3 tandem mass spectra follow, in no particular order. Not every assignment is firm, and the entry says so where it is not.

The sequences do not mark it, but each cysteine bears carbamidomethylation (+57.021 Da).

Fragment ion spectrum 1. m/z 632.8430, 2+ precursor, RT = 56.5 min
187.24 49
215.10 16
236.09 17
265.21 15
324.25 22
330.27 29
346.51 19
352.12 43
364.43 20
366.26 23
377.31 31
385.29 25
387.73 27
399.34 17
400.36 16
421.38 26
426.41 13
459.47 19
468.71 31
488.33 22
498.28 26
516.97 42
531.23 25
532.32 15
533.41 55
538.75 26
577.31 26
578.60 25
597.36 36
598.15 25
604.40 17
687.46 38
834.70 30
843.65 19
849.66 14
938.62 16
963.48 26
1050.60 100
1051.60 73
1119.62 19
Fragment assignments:
687.46 y(6)
834.70 y(7)
963.48 y(8)
1050.60 y(9)
215.10 b(2)
843.65 b(8)-H2O
187.24 a(2)
516.97 y(9)-H2O++ or y(4)
1051.60 y(9) isotope
Assignment: TLSEFGLIQEK
Chance of being right: 99%
Alternative assignments: -

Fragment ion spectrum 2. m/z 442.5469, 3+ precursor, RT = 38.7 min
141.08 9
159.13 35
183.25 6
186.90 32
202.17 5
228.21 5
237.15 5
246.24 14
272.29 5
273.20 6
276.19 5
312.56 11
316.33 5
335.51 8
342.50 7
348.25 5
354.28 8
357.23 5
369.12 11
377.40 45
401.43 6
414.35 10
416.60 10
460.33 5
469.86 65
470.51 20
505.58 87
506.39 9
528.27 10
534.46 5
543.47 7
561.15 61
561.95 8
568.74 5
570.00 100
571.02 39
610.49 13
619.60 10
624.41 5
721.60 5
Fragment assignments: nothing assigned
Assignment: unidentified

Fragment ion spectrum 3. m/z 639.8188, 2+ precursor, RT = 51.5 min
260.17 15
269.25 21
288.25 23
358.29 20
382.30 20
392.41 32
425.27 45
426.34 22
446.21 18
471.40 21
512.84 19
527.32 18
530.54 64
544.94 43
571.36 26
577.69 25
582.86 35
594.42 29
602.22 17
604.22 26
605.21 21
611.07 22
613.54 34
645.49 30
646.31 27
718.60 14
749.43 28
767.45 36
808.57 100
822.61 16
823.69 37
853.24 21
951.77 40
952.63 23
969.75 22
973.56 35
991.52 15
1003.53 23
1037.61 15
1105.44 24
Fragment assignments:
288.25 y(2)
530.54 y(4)
645.49 y(5)
808.57 y(6)
358.29 b(3)
471.40 b(4)
749.43 b(6)
991.52 b(8)
973.56 b(8)-H2O
Assignment: ELDLYDNQIR
Chance of being right: 70%
Alternative assignments: -

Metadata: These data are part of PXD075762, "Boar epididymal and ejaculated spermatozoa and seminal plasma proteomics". This sample is of Sus scrofa domesticus origin. SDS protein extraction, SDS-PAGE (4-20%) cut into 20 bands, in-gel digestion, C18 zip-tip cleanup; nanoLC (PepMap C18 50 cm, 90 min gradient) on LTQ Orbitrap Velos, positive DDA top-20 CID. The sample: strain: Pietrain; material: epididymal spermatozoa; health: mature fertile; fraction: gel band 20; extract: SDS extraction, SDS-PAGE in-gel tryptic digest. Proteolysis: trypsin. Run on LTQ Orbitrap Velos, fragmented with CID. Low-resolution MS/MS; allow 0.5 m/z on fragment masses.